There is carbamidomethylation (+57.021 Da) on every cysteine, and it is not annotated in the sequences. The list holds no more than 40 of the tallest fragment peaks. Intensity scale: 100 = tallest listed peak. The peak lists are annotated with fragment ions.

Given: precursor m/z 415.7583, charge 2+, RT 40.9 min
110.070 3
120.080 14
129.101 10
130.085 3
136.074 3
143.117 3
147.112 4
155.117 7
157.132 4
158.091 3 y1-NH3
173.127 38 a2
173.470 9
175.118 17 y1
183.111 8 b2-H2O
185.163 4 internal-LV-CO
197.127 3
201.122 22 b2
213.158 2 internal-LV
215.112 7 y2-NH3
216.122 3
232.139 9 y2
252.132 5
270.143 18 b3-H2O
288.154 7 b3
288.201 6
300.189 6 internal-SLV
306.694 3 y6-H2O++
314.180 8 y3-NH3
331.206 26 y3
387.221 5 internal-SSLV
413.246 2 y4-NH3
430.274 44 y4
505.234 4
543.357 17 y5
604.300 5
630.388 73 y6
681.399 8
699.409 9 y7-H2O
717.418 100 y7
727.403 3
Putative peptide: ISSLVVGR (prob. 0.99)
Elemental formula: C36H67N11O11
Calculated mass: 829.5022 Da
Error: -0.1 ppm
Intensity explained: 82%
Cleavages seen: 7 of 7
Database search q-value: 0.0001
Protein's organism: Labeo rohita
Precursor neutral mass: 829.502 Da
Order not fixed by the main ion series: none

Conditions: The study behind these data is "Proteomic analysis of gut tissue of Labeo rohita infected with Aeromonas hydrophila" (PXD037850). In terms of species, the sample is from Labeo rohita. Proteolysis was carried out with trypsin. MS/MS on Orbitrap Fusion, fragmentation by HCD.